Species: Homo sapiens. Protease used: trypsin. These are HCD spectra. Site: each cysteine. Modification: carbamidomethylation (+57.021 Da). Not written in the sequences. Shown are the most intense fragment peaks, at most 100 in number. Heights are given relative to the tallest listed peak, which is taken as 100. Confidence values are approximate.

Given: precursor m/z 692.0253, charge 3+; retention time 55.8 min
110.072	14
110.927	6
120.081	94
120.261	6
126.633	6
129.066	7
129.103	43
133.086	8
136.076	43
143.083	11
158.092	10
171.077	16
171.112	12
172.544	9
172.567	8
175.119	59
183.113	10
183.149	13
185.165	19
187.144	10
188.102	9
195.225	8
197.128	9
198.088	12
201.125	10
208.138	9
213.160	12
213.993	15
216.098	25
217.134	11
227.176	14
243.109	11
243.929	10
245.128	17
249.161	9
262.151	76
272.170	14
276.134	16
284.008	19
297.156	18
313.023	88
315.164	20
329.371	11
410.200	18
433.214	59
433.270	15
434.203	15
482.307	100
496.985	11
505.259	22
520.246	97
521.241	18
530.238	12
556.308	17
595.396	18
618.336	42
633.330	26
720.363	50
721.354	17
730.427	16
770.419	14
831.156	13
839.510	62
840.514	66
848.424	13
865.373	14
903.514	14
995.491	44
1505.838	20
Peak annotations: y1 +R (175.119), y2 +S (262.151), y4 +GN (433.214), y5 +S (520.246), y6 +L (633.330), y7 +S (720.363), y8 +Q (848.424), y9 +F (995.491), b2 +LL (227.176), b5 +SQN (556.308), y1-NH3 (158.092), y2-NH3 (245.128), immonium F (120.081)
Candidate: LLSQNPPSQ[+0.9840]IFQSLSGNSR [0.80]; alternatively LLSQNPPSQIFQSLSGNSR as its M+1 isotope [0.10]
The extra dalton could be deamidation or an isotope peak.
Taxon: Homo sapiens; Neutral mass: 2073.054 Da